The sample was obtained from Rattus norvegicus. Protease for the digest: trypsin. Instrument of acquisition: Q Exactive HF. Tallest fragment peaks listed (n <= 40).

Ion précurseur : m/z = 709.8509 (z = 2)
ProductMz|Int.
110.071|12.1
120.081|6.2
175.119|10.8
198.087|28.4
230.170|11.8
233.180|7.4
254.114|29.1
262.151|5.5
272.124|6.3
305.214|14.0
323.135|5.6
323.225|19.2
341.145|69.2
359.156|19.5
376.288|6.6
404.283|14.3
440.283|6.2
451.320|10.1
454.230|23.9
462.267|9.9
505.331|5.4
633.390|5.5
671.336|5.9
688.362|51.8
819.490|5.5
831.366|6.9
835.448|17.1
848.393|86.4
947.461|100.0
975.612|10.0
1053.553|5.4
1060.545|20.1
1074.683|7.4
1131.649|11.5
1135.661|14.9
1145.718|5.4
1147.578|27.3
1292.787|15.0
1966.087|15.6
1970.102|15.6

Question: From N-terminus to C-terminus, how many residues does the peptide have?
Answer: Its length is 12 residues.

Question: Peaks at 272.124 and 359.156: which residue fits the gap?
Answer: Subtraction gives 87.032, which matches the residue mass of serine (S) (87.032).

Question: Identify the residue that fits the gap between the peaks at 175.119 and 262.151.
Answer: The gap comes to 87.032. The residue that fits is serine (S), residue mass 87.032.

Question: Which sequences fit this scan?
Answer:
#1 [Acetyl]-TQSLVC[Carbamidomethyl]PETVSR | confident, 99%

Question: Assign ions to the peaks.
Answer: [(175.119, "y1"), (262.151, "y2"), (462.267, "y4"), (688.362, "y6"), (848.393, "y7"), (947.461, "y8"), (1060.545, "y9"), (1147.578, "y10"), (272.124, "b2"), (359.156, "b3"), (671.336, "y6-NH3"), (831.366, "y7-NH3"), (254.114, "b2-H2O"), (341.145, "b3-H2O"), (454.230, "b4-H2O")]